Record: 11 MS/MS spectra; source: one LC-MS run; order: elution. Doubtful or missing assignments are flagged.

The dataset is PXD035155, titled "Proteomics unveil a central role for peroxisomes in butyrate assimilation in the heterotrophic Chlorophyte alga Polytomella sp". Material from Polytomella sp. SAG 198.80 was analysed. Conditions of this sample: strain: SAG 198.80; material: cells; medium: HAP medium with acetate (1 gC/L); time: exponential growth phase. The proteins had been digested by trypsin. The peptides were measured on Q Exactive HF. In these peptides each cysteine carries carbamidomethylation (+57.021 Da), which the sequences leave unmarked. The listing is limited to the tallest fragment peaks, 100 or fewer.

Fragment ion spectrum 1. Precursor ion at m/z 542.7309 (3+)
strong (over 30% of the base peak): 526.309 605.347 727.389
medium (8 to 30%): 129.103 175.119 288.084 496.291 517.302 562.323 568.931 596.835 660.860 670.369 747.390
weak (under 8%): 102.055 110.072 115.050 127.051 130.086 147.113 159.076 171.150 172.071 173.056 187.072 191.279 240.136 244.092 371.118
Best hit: not identified

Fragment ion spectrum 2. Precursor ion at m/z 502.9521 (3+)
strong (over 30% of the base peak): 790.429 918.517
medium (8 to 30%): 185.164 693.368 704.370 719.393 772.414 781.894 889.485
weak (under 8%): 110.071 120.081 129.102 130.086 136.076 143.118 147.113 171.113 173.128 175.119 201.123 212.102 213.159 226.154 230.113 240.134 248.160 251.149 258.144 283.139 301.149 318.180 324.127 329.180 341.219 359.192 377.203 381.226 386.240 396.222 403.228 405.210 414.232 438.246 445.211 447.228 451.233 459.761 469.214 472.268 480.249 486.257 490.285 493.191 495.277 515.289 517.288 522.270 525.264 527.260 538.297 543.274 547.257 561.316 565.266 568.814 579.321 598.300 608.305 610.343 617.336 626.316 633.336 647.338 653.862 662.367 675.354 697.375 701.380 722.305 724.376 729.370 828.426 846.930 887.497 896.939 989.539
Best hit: no peptide assigned
Several fragments fit a peptide of similar m/z: LVAGTALETK (2+), giving 147.113 is y_1+, 213.159 is b_2+, 248.160 is y_2+, 341.219 is b_4+, 377.203 is y_3+, 490.285 is y_4+, 719.393 is y_7+, 790.429 is y_8+

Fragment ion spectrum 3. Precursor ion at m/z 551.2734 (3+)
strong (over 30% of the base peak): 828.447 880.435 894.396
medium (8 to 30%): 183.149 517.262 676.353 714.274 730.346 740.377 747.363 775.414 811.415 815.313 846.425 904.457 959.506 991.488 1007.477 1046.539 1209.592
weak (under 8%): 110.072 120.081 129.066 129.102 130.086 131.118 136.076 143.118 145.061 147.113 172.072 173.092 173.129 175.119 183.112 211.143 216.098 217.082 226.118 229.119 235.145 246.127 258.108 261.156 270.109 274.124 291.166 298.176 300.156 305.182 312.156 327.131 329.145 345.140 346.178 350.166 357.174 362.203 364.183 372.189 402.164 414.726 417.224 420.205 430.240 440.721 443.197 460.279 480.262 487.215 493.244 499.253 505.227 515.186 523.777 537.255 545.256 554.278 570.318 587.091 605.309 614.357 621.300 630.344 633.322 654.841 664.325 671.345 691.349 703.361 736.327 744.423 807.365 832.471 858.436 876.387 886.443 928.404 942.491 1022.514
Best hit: unidentified

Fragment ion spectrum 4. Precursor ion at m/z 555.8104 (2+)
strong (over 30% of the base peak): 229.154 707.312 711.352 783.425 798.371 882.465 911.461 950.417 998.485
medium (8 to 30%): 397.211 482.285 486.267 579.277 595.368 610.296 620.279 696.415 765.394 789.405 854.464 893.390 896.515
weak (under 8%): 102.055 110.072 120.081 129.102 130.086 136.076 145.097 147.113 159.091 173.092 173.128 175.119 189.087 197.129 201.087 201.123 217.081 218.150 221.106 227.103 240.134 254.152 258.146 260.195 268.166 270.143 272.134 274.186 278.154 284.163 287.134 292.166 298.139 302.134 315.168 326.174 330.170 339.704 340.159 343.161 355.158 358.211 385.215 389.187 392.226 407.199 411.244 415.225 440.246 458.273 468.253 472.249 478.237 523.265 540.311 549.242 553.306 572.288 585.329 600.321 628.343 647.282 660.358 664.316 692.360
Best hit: KSAAGAPEAVPL
ID confidence: likely
Ion assignments: 229.154 is y_2+, 358.211 is b_4+, 415.225 is b_5+, 486.267 is b_6+, 292.166 is b_7++, 882.465 is b_10+, 270.143 is b_3-NH3+, 468.253 is b_6-H2O+, 765.394 is b_9-H2O+, 458.273 is a_6+, 102.055 is imm E
Probably mixed in: ISISTSGGSFR (2+), giving 175.119 is y_1+, 201.123 is b_2+, 523.265 is y_5+, 610.296 is y_6+, 798.371 is y_8+, 911.461 is y_9+, 998.485 is y_10+

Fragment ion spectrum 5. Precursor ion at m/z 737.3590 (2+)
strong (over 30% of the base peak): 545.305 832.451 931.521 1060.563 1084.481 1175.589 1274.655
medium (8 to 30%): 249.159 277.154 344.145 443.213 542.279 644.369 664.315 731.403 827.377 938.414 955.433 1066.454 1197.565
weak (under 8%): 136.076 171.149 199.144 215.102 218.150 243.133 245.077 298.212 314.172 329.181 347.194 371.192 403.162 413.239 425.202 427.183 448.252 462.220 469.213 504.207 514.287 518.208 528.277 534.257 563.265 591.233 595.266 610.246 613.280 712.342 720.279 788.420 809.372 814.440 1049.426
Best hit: no confident match
Several fragments fit a peptide of similar m/z: VVVDEVTSVPSVSR (2+), giving 199.144 is b_2+, 298.212 is b_3+, 413.239 is b_4+, 448.252 is y_4+, 542.279 is b_5+, 545.305 is y_5+, 644.369 is y_6+, 731.403 is y_7+, 832.451 is y_8+, 931.521 is y_9+, 1060.563 is y_10+, 1175.589 is y_11+, 1274.655 is y_12+

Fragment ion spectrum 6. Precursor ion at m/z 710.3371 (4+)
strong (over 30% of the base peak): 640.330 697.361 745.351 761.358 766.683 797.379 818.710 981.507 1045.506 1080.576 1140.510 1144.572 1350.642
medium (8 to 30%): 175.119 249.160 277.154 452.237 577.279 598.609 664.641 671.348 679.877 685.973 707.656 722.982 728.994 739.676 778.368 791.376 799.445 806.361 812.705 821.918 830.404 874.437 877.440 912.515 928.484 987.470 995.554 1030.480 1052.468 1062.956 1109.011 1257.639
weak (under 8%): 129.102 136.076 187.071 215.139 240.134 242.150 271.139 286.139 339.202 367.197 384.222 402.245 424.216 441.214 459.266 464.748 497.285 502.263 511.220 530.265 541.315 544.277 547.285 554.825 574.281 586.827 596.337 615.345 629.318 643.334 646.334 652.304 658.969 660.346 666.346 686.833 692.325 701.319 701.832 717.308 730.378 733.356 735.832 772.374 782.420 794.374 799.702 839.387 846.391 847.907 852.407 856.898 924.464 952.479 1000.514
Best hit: no confident match

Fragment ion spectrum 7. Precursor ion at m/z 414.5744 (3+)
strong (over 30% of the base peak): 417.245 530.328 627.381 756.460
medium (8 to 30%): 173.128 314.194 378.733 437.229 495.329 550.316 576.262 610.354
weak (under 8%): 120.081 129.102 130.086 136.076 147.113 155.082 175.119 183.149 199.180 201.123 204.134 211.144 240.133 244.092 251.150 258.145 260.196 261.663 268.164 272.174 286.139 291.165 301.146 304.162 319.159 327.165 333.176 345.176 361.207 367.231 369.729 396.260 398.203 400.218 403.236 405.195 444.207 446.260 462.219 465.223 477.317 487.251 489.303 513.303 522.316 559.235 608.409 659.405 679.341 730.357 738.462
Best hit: no reliable match

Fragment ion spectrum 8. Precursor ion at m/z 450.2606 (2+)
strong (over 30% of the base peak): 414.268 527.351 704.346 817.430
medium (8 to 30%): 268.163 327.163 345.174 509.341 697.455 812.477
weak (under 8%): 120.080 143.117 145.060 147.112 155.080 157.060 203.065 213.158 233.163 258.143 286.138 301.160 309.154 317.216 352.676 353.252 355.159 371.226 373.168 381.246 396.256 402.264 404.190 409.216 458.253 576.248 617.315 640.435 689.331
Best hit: SDPILGGLK
ID confidence: possible
Ion assignments: 147.112 is y_1+, 317.216 is y_3+, 697.455 is y_7+, 812.477 is y_8+, 203.065 is b_2+

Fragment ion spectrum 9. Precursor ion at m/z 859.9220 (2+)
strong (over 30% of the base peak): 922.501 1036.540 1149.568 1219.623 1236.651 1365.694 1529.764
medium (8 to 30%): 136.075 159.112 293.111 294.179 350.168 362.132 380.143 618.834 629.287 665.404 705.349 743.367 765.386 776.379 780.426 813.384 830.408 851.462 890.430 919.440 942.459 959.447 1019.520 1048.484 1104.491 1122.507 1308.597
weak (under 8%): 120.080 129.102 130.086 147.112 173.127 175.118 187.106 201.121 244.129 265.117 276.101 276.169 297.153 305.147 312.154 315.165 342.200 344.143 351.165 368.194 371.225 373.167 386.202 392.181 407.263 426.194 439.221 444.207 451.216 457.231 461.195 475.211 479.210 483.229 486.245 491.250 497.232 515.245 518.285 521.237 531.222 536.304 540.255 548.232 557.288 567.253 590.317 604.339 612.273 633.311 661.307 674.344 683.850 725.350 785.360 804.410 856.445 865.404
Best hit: LLDDLTEDVDVTQSR
ID confidence: probable
Molecular formula: C71H119N19O30 | Bonds covered: 9 of 14 | Protein match: t-SNARE coiled-coil homology domain-containing protein (PPAR00522_LOCUS6735, A0A7S0YDD8) | Protein positions: 178-192
Ion assignments: 175.118 is y_1+, 491.250 is y_4+, 590.317 is y_5+, 705.349 is y_6+, 804.410 is y_7+, 919.440 is y_8+, 1048.484 is y_9+, 342.200 is b_3+, 457.231 is b_4+, 451.216 is y_8-H2O++, 439.221 is b_4-H2O+

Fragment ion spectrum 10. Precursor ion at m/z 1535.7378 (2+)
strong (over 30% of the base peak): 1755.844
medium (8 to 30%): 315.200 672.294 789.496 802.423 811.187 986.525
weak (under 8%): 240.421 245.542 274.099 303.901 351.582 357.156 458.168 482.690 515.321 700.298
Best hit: no peptide assigned

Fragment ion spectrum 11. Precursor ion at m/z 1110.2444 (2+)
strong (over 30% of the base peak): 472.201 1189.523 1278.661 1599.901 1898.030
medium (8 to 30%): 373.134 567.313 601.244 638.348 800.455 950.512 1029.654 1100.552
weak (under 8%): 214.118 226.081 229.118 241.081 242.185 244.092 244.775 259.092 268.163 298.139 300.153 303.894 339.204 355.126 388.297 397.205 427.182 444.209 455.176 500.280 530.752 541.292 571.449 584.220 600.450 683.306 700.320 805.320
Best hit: no peptide assigned